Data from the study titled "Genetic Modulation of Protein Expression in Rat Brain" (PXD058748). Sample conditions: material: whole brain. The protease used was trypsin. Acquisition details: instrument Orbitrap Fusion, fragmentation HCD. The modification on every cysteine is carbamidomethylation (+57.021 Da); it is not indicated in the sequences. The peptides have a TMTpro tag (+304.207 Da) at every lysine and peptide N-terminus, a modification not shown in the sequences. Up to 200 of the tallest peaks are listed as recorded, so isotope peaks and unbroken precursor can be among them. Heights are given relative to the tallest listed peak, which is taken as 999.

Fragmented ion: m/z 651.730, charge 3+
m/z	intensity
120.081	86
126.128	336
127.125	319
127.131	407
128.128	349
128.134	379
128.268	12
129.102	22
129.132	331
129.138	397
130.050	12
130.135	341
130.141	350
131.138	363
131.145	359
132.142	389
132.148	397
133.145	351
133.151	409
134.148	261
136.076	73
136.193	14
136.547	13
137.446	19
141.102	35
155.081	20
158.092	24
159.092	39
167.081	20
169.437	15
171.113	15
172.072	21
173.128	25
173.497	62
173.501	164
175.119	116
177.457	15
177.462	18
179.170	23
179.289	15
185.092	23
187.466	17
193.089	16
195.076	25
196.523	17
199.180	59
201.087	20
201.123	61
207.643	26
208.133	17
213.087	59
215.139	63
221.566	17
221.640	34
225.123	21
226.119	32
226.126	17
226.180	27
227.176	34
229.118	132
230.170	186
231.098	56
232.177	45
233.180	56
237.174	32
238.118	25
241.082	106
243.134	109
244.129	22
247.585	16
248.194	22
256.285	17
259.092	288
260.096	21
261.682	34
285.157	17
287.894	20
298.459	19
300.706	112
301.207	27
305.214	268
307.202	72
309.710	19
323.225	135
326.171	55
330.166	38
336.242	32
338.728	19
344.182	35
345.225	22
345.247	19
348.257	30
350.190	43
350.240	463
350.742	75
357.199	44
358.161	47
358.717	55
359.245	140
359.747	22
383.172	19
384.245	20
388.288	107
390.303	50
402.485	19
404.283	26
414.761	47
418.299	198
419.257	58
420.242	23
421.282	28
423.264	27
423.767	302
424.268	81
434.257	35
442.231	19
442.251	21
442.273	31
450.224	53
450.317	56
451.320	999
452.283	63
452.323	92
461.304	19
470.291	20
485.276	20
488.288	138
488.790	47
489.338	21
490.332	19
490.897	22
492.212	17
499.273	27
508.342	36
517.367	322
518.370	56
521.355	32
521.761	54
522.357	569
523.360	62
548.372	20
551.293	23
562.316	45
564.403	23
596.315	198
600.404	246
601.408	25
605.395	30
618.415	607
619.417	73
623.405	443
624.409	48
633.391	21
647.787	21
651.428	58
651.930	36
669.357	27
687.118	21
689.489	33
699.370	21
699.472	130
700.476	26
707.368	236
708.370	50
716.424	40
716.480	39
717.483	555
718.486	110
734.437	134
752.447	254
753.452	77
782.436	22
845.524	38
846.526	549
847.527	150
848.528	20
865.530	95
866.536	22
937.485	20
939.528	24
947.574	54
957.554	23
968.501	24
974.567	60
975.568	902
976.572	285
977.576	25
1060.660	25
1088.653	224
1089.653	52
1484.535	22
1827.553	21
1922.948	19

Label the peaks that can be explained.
{"451.320": "y1 +K", "522.357": "y2 +A", "261.682": "y2^2", "623.405": "y3 +T", "752.447": "y4 +E", "865.530": "y5 +L", "418.299": "b1 +L", "517.367": "b2 +V", "618.415": "b3 +T", "717.483": "b4 +V", "846.526": "b5 +E", "975.568": "b6 +E", "1088.653": "b7 +L", "605.395": "y3-H2O", "734.437": "y4-H2O", "600.404": "b3-H2O", "699.472": "b4-H2O", "957.554": "b6-H2O", "390.303": "a1", "689.489": "a4", "947.574": "a6", "1060.660": "a7", "173.128": "int VT-CO", "199.180": "int LL-CO", "201.123": "int VT", "213.087": "int ET-H2O", "215.139": "int EL-CO", "225.123": "int EL-H2O", "227.176": "int LL", "229.118": "int VE", "231.098": "int ET", "241.082": "int EE-H2O", "243.134": "int EL", "259.092": "int EE", "326.171": "int LET-H2O", "330.166": "int TVE", "344.182": "int LET", "358.161": "int VEE", "305.214": "tag ion", "126.128": "reporter", "127.125": "reporter", "127.131": "reporter", "128.128": "reporter", "128.134": "reporter", "129.132": "reporter", "129.138": "reporter", "130.135": "reporter", "130.141": "reporter", "131.138": "reporter", "131.145": "reporter", "132.142": "reporter", "132.148": "reporter", "133.145": "reporter", "133.151": "reporter", "134.148": "reporter", "260.096": "int EE+i", "452.323": "y1+i", "518.370": "b2+i", "523.360": "y2+i", "601.408": "b3-H2O+i", "619.417": "b3+i", "624.409": "y3+i", "700.476": "b4-H2O+i", "718.486": "b4+i", "753.452": "y4+i", "847.527": "b5+i", "848.528": "b5+2i", "866.536": "y5+i", "976.572": "b6+i", "977.576": "b6+2i", "1089.653": "b7+i"}

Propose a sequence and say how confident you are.
LVTVEELLETAK, 0.99

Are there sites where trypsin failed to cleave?
None present.

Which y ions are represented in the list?
y1, y2, y3, y4 and y5.

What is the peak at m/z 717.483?
m/z 717.483 is assigned as b4, that is, the first 4 residues (LVTV), charge 1+.